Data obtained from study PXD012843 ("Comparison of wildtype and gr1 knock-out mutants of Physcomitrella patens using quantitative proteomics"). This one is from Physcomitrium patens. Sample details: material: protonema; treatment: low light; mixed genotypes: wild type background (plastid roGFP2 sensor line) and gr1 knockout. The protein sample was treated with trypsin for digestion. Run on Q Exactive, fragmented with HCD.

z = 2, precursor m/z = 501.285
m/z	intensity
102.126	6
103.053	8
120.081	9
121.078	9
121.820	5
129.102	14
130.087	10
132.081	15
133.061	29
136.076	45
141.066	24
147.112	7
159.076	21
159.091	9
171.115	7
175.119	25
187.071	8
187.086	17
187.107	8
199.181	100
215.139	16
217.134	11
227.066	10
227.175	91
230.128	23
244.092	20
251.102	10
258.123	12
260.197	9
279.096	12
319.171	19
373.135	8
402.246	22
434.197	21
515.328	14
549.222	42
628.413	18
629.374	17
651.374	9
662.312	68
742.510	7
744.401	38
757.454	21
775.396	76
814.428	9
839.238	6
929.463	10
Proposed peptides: {"LLIIDDSGR": "99%"}
Formula: C43H76N12O15
Precursor neutral mass: 1000.555 Da
Peak identities:
- y1+, 175.119
- a2+, 199.181
- b2+, 227.175
- y3+, 319.171
- y4+, 434.197
- y5+, 549.222
- y6+, 662.312
- y7+, 775.396